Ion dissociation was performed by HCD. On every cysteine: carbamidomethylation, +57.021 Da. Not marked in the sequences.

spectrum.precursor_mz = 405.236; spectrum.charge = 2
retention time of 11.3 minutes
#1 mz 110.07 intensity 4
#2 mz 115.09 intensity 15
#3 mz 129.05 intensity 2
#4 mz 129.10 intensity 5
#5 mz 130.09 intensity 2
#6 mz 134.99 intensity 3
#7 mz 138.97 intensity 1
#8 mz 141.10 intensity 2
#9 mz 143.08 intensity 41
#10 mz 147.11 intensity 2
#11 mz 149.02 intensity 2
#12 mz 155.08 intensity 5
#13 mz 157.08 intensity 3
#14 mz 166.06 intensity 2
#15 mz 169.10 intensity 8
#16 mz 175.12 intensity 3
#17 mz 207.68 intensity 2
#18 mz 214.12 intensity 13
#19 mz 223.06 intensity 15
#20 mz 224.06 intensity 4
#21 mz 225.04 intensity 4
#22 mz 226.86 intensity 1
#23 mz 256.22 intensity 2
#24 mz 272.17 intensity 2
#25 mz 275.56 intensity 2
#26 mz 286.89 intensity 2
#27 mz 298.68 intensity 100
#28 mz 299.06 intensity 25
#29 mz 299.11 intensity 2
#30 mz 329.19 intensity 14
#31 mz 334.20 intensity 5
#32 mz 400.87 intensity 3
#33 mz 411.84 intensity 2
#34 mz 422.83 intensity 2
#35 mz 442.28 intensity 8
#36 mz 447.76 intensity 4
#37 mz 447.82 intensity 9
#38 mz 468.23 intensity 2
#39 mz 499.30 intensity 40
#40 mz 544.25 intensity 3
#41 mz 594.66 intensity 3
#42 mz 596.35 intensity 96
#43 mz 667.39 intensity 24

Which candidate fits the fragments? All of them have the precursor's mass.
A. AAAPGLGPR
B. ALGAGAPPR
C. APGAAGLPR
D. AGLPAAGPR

Chosen: A (AAAPGLGPR).

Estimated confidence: near certain
Peak labels:
298.68,y6++
596.35,y6
143.08,b2
499.30,y5
667.39,y7
115.09,a2
329.19,y3
214.12,b3
169.10,AP internal
442.28,y4
155.08,PG internal
334.20,y7++
175.12,y1
272.17,y2
141.10,AP-CO internal